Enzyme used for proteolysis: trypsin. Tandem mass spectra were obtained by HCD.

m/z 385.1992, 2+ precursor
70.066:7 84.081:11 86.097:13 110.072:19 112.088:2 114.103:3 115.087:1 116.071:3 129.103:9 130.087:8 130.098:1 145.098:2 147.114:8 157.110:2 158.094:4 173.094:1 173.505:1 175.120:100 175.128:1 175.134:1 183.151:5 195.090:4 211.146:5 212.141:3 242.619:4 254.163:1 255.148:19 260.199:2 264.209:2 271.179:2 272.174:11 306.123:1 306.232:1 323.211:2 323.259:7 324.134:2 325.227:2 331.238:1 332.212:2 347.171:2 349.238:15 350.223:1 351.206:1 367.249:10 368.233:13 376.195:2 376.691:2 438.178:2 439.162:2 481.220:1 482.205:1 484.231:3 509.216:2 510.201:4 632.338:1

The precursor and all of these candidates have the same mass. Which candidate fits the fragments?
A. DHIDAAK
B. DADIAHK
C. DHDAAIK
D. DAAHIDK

Option: C; peptide: DHDAAIK. Matched ions (b and y): 1 for A, 1 for B, 5 for C and 1 for D.

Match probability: 0.90
Annotation: 84.081 [imm(K-NH3)], 86.097 [imm(L/I)], 110.072 [imm(H)], 129.103 [y1-H2O], 130.087 [y1-NH3], 147.114 [y1], 260.199 [y2], 331.238 [y3], 376.195 [parent-H2O(2+)], 376.691 [parent-NH3(2+)], 439.162 [b4], 482.205 [a5], 510.201 [b5]